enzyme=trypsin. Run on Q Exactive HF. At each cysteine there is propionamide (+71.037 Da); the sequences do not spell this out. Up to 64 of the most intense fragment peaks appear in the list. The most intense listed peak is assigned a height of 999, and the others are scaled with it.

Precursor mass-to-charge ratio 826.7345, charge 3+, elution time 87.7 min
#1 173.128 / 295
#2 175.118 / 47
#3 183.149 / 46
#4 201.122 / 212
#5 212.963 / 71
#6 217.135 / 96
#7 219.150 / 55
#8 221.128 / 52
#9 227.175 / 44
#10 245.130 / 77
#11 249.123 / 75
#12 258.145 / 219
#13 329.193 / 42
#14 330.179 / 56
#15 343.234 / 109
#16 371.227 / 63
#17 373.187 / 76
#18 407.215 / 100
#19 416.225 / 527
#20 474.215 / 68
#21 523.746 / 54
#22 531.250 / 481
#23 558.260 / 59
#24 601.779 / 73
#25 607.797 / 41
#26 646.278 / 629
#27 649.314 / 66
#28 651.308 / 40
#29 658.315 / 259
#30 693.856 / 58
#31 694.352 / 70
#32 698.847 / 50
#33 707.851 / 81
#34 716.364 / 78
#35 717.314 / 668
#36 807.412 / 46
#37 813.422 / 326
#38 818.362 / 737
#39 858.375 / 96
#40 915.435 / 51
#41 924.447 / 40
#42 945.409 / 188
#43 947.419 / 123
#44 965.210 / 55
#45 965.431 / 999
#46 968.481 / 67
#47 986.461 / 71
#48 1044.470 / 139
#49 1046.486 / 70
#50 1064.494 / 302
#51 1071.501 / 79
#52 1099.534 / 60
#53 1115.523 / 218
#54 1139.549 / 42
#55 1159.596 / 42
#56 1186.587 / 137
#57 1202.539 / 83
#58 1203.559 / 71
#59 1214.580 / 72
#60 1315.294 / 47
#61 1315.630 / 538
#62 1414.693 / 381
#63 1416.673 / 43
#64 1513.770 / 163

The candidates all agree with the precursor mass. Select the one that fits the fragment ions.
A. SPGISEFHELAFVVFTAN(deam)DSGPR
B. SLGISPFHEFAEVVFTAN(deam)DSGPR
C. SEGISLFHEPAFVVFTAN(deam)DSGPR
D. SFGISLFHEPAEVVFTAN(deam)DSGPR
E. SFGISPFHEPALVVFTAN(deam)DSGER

Option B. Match counts for b and y ions: 14 for A, 20 for B, 15 for C, 15 for D and 2 for E.

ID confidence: secure
Annotated peaks:
m/z 173.128: a2
m/z 175.118: y1
m/z 201.122: b2
m/z 221.128: int. FT-CO
m/z 245.130: int. PF
m/z 249.123: int. FT
m/z 258.145: b3
m/z 329.193: y3
m/z 343.234: a4
m/z 371.227: b4
m/z 416.225: y4
m/z 474.215: y9-H2O++
m/z 523.746: y10-H2O++
m/z 531.250: y5
m/z 646.278: y6
m/z 649.314: b12-H2O++
m/z 658.315: b12++
m/z 698.847: b13-H2O++
m/z 707.851: b13++
m/z 717.314: y7
m/z 818.362: y8
m/z 947.419: y9-H2O
m/z 965.431: y9
m/z 968.481: b9
m/z 1046.486: y10-H2O
m/z 1064.494: y10
m/z 1139.549: y21++
m/z 1186.587: b11
m/z 1315.630: b12
m/z 1414.693: b13
m/z 1513.770: b14